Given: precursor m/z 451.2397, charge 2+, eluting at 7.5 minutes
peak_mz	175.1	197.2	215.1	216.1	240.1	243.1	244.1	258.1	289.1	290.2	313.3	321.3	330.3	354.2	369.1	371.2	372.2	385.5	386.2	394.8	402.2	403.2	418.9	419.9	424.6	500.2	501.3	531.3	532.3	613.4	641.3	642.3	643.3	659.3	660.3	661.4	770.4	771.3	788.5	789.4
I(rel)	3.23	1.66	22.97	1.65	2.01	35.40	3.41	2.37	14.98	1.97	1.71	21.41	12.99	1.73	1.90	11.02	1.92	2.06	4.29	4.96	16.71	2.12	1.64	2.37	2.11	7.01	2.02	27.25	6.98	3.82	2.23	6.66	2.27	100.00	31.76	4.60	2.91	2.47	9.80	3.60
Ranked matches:
1. ELQEINR: 0.35
2. LEQEINR: 0.30
3. LEQENLR: 0.30
Precursor neutral mass: 900.465 Da
Matched peaks (first sequence): 175.1: y1 | 289.1: y2 | 402.2: y3 | 531.3: y4 | 659.3: y5 | 330.3: y5++ | 243.1: b2 | 371.2: b3 | 500.2: b4 | 613.4: b5 | 641.3: y5-H2O | 642.3: y5-NH3 | 321.3: y5-H2O++ | 354.2: b3-NH3 | 215.1: a2 | 372.2: b3 isotope | 403.2: y3 isotope | 501.3: b4 isotope | 532.3: y4 isotope | 643.3: y5-NH3 isotope | 660.3: y5 isotope

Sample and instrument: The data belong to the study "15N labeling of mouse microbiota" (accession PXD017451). The sample: organism: Mus musculus gut microbiota; material: stool; treatment: 15N-labelled diet; mixture: labelled sample plus unlabelled day 0 reference. Protease: trypsin. Precursors were fragmented using CID; instrument: LTQ Orbitrap Elite. MS2 resolution: low (0.5 m/z tolerance).